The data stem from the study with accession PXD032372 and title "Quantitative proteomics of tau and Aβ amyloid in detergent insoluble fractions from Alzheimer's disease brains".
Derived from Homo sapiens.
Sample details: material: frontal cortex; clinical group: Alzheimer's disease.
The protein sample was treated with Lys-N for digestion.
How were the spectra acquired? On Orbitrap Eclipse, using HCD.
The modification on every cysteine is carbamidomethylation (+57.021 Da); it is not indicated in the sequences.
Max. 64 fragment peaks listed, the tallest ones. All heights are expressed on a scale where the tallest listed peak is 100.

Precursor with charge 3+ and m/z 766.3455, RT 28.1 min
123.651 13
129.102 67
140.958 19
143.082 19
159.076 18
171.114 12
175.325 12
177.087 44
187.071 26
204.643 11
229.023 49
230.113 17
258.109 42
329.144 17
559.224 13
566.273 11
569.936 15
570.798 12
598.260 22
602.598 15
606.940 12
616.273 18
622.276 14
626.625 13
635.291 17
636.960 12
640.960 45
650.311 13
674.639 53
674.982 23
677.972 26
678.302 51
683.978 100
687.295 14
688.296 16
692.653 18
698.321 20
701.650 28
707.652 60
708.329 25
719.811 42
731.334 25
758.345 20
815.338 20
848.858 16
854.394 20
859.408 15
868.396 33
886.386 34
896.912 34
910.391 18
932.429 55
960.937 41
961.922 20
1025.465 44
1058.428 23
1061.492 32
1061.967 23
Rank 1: KDEGEGAAGAGDHKDPSLGAGEAAS
Estimated probability: 99%
Competing matches: nothing close
Modified residues: none | Mass error: -2.5 ppm | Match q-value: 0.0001 | Source protein: A-kinase anchor protein 12 (AKAP12, Q02952) | Protein positions: 203-227 | Taxon: Homo sapiens | Neutral mass: 2296.015 Da | Residues whose order the peaks leave open: K1-A7, G11-D12, K14-D15, P16-L18, A24-S25
Identified fragments: 932.429 [b20++], 177.087 [y2+], 1025.465 [b22++], 719.811 [b15++], 258.109 [int. EGA], 960.937 [b21++], 896.912 [b19++], 886.386 [b10+], 868.396 [b18++], 1058.428 [b12+], 598.260 [b13++], 758.345 [b8+], 815.338 [b9+], 159.076 [y2-H2O+], 230.113 [y3-H2O+], 329.144 [int. EGAA], 859.408 [y10+], 687.295 [b7+]